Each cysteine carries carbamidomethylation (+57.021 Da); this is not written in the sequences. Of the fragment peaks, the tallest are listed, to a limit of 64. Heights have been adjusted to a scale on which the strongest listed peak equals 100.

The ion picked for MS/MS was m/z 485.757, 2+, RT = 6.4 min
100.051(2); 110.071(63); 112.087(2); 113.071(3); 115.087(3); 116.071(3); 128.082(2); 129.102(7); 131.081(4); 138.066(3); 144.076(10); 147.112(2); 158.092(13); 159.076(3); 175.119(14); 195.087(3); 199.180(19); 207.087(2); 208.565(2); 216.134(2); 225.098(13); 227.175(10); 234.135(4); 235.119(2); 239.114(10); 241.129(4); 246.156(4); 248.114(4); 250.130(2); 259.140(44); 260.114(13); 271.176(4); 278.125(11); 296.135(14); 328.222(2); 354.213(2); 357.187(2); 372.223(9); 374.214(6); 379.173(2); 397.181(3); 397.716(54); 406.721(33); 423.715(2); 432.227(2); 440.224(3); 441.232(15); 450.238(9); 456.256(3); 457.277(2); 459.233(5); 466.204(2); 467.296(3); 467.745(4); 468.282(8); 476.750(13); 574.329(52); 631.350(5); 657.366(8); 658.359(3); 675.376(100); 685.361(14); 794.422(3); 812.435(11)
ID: ASHTSLQAR (99%)
Modified residues: none
Share of listed intensity explained: 68%
Bonds covered: 7 of 8
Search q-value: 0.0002
Protein: Coiled-coil domain-containing protein 93 (CCDC93, Q567U6)
Protein's organism: Homo sapiens
Neutral mass: 969.499 Da
Residues the ladder does not order: S5-L6
Ion assignments:
100.051(2) unassigned; 110.071(63) Imm-H; 112.087(2) Imm-R-NH3; 113.071(3) unassigned; 115.087(3) unassigned; 116.071(3) unassigned; 128.082(2) unassigned; 129.102(7) unassigned; 131.081(4) a2+; 138.066(3) unassigned; 144.076(10) unassigned; 147.112(2) unassigned; 158.092(13) y1-NH3+; 159.076(3) b2+; 175.119(14) y1+; 195.087(3) unassigned; 199.180(19) unassigned; 207.087(2) int SH-H2O; 208.565(2) unassigned; 216.134(2) unassigned; 225.098(13) int SH; 227.175(10) unassigned; 234.135(4) unassigned; 235.119(2) unassigned; 239.114(10) int HT; 241.129(4) unassigned; 246.156(4) y2+; 248.114(4) unassigned; 250.130(2) unassigned; 259.140(44) unassigned; 260.114(13) unassigned; 271.176(4) unassigned; 278.125(11) b3-H2O+; 296.135(14) b3+; 328.222(2) unassigned; 354.213(2) unassigned; 357.187(2) y3-NH3+; 372.223(9) unassigned; 374.214(6) y3+; 379.173(2) b4-H2O+; 397.181(3) b4+; 397.716(54) y7-H2O++; 406.721(33) y7++; 423.715(2) unassigned; 432.227(2) unassigned; 440.224(3) unassigned; 441.232(15) y8-H2O++; 450.238(9) y8++; 456.256(3) unassigned; 457.277(2) unassigned; 459.233(5) unassigned; 466.204(2) b5-H2O+; 467.296(3) unassigned; 467.745(4) unassigned; 468.282(8) unassigned; 476.750(13) p-H2O++; 574.329(52) y5+; 631.350(5) unassigned; 657.366(8) y6-H2O+; 658.359(3) unassigned; 675.376(100) y6+; 685.361(14) unassigned; 794.422(3) y7-H2O+; 812.435(11) y7+

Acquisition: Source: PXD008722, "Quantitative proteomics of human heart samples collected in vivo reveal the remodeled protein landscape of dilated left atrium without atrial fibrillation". Sample source (organism): Homo sapiens. Sample details: material: right atrium biopsy; clinical group: mitral valve regurgitation; fraction: 4. Cleavage enzyme: trypsin. Fragmentation: HCD; instrument: Q Exactive.